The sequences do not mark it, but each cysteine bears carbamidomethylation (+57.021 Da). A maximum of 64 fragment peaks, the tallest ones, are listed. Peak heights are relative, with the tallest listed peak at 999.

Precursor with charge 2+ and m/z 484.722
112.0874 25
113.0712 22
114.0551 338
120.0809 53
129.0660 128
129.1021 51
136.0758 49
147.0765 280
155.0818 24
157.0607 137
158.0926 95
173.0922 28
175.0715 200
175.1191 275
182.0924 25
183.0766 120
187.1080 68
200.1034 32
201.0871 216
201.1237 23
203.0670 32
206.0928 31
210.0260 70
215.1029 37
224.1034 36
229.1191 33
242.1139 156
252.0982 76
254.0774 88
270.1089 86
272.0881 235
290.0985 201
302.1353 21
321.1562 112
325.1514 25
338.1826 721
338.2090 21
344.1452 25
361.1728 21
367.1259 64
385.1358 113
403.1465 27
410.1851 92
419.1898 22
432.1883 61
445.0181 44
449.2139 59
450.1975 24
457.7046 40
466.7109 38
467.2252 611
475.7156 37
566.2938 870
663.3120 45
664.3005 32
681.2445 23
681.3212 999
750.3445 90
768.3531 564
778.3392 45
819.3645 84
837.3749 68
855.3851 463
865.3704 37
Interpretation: [Acetyl]-ASSDVEYR, 90%
Modified residues: acetylation on the N-terminus
Formula: C40H61N11O17
Calculated mass: 967.4247 Da
Matched intensity: 84%
Cleavages seen: 7 of 7
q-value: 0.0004
From protein: RRM domain-containing protein (LOC100796543, K7LP96)
Protein positions: 2-9
Measured neutral mass: 967.429 Da
Fragment matches: {"imm R-NH3": 112.09, "b1": 114.06, "imm Y": 136.08, "SS-CO internal": 147.08, "SS-H2O internal": 157.06, "y1-NH3": 158.09, "a2": 173.09, "SS internal": 175.07, "y1": 175.12, "b2-H2O": 183.08, "DV-CO internal": 187.11, "b2": 201.09, "VE-CO internal": 201.12, "SD internal": 203.07, "DV internal": 215.10, "VE internal": 229.12, "b3-H2O": 270.11, "SSD-H2O internal": 272.09, "SSD internal": 290.10, "SDV internal": 302.14, "y2-NH3": 321.16, "y2": 338.18, "DVE internal": 344.15, "b4-H2O": 385.14, "b4": 403.15, "y7-H2O^2+": 419.19, "y3-H2O": 449.21, "y3-NH3": 450.20, "y3": 467.23, "prec-H2O^2+": 475.72, "y4": 566.29, "y5-H2O": 663.31, "y5-NH3": 664.30, "y5": 681.32, "y6-H2O": 750.34, "y6": 768.35, "y7-H2O": 837.37, "y7": 855.39}

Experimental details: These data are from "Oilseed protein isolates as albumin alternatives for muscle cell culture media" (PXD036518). Sample details: organism: Glycine max; material: soybean protein isolate; extract: alkaline extraction, acid precipitation, soluble at pH 7.2, ultrafiltration 3 kDa. Protease used: trypsin. Fragmentation was carried out by HCD, with Orbitrap Exploris 480 as the instrument.